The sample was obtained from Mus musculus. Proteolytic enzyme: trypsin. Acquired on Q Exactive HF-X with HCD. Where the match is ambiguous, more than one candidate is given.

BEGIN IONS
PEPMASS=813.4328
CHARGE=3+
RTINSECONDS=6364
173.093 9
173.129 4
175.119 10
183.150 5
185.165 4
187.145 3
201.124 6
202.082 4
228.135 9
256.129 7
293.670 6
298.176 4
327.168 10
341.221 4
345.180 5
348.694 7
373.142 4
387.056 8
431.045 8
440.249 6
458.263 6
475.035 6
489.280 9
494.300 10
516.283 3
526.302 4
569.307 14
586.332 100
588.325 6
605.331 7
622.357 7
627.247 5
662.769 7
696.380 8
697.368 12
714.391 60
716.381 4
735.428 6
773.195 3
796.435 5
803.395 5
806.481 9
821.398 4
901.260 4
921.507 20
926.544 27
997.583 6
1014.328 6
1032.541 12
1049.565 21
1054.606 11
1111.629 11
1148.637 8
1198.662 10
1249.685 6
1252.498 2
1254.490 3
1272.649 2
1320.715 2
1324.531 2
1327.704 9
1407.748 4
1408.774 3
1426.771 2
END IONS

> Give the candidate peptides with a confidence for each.
TATALFESPLSATVQDALQSFLK [firm]

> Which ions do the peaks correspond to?
b(2) at 173.093, b(3)-H2O at 256.129, int SPL at 298.176, b(4)-H2O at 327.168, b(4) at 345.180, b(5)-H2O at 440.249, b(5) at 458.263, y(4) at 494.300, y(9)-H2O++ at 516.283, b(6) at 605.331, y(5) at 622.357, b(8)-H2O at 803.395, y(7) at 806.481, b(8) at 821.398, y(8) at 921.507, y(9)-NH3 at 1032.541, y(9) at 1049.565, y(10) at 1148.637, y(11) at 1249.685, b(13)-H2O at 1272.649, y(12) at 1320.715, y(13) at 1407.748

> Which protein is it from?
Regulator of microtubule dynamics protein 3 (Rmdn3, Q3UJU9), residues 387 to 409.